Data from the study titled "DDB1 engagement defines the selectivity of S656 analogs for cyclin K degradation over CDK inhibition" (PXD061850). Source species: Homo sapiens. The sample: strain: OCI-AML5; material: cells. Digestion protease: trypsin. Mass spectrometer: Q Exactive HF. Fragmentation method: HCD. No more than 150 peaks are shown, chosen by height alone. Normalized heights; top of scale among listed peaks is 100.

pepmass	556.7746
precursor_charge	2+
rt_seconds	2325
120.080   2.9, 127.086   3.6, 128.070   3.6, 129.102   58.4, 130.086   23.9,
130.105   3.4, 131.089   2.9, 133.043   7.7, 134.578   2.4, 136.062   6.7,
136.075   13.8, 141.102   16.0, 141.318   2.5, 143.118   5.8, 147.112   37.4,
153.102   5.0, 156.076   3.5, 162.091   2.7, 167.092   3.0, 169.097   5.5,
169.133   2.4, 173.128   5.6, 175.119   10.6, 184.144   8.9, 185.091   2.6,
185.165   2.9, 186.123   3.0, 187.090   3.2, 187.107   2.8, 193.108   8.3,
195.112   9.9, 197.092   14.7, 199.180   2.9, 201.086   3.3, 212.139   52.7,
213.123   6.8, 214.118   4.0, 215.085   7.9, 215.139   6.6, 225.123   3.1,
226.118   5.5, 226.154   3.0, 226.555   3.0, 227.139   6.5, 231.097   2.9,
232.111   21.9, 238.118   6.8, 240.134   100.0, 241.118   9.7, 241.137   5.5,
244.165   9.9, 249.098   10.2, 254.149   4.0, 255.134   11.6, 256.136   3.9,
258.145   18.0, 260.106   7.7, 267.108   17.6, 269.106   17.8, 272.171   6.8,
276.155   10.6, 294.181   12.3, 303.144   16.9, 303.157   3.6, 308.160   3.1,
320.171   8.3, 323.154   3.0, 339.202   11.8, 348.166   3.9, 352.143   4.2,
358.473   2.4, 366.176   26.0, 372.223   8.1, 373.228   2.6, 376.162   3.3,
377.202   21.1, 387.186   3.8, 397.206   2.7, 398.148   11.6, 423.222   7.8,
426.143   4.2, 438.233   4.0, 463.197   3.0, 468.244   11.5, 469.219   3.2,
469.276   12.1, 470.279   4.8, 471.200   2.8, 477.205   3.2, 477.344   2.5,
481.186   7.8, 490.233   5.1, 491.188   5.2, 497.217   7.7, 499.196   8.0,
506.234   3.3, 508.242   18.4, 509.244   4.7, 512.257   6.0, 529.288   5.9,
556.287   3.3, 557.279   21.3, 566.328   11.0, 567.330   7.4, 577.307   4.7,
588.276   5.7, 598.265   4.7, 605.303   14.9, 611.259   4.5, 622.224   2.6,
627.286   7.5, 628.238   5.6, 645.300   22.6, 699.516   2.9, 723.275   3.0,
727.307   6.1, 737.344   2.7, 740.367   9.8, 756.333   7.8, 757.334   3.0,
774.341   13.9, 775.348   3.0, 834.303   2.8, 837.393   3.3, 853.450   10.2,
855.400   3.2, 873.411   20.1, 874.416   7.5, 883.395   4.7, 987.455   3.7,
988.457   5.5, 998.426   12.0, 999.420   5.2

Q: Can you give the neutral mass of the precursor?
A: Take the m/z, subtract 1.00728, multiply what remains by 2, and you get 1111.535 Da.

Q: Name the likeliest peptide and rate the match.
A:
- (+26.02)-VNVEHMTEK	0.90

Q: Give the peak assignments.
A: y1 at 147.112, y2 at 276.155, y3 at 377.202, y4 at 508.242, y5 at 645.300, y5^2+ at 323.154, y6 at 774.341, y7 at 873.411, y8 at 987.455, b2 at 240.134, b3 at 339.202, b4 at 468.244, b5 at 605.303, b5^2+ at 303.157, b7 at 837.393, y1-H2O at 129.102, y1-NH3 at 130.086, y2-H2O at 258.145, y4-H2O at 490.233, y5-H2O at 627.286, y6-H2O at 756.333, y7-H2O at 855.400, b5-NH3 at 588.276, a2 at 212.139, a5 at 577.307, VEH-H2O internal at 348.166, VEH internal at 366.176, EHM internal at 398.148, VEHM internal at 497.217, EHMT internal at 499.196, y1-H2O M+1 at 130.105, y1-NH3 M+1 at 131.089, b2 M+1 at 241.137, y4 M+1 at 509.244, y6-H2O M+1 at 757.334, y6 M+1 at 775.348, y7 M+1 at 874.416

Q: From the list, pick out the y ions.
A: y1, y2, y3, y4, y5, y6, y7 and y8.

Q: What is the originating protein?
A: ATP-dependent 6-phosphofructokinase, liver type (PFKL, P17858), residues 606 to 614.

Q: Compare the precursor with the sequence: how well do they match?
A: The mass error is +1.3 ppm, as the calculated m/z is 556.7739.

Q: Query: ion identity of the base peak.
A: What appears at m/z 240.134 is b2, namely the first 2 residues (VN), charge 1+.